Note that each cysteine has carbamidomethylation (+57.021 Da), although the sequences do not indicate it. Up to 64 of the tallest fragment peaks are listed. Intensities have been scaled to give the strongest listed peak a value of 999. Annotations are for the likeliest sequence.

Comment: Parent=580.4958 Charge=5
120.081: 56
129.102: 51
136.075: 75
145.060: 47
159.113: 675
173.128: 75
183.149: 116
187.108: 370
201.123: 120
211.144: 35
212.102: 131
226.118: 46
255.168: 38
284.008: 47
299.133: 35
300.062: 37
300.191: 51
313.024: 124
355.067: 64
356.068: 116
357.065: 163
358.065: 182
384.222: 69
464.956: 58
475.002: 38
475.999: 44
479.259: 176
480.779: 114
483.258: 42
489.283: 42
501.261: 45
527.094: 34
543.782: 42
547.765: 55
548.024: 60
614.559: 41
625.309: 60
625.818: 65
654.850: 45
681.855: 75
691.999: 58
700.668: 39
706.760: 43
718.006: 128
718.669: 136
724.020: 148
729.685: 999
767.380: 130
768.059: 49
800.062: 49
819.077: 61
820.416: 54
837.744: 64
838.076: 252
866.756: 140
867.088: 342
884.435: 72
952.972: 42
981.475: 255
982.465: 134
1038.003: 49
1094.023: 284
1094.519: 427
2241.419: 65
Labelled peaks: 120.081: imm F, 136.075: imm Y, 145.060: int(SG), 159.113: a2+, 173.128: int(LS-CO), 183.149: int(PL-CO), 187.108: b2+, 201.123: int(LS), 211.144: int(PL), 212.102: int(GGP), 226.118: int(PQ), 299.133: int(SGGP), 300.191: b3+, 479.259: y7++, 483.258: b6-H2O+, 501.261: b6+, 543.782: y8++, 625.309: y9++, 681.855: y10++, 729.685: y17+++, 767.380: y18+++, 837.744: y21+++, 838.076: y21+++ M+1, 866.756: y22+++, 867.088: y22+++ M+1, 884.435: y13++, 981.475: y15++, 1094.023: y17++, 1094.519: y17++ M+1
Likeliest peptide: SVLSGGPLPQGHEFELYEVRFHWGR at M+1
Assignment confidence: 0.90
Alternatives: n/a
Calculated monoisotopic mass: 2896.4409 Da
Share of listed intensity explained: 67%
Bond coverage: 12 of 24
Protein match: Carbonic anhydrase-related protein (CA8, P35219)
Residues: 97-121
Organism: Homo sapiens
Measured neutral mass: 2897.443 Da (M+1 peak)
Order taken from the database: S1-V2, P9-Q10, G11-H12, E13-E15, V19-R25

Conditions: The sample is from Homo sapiens. enzyme=trypsin. Fragmentation | HCD.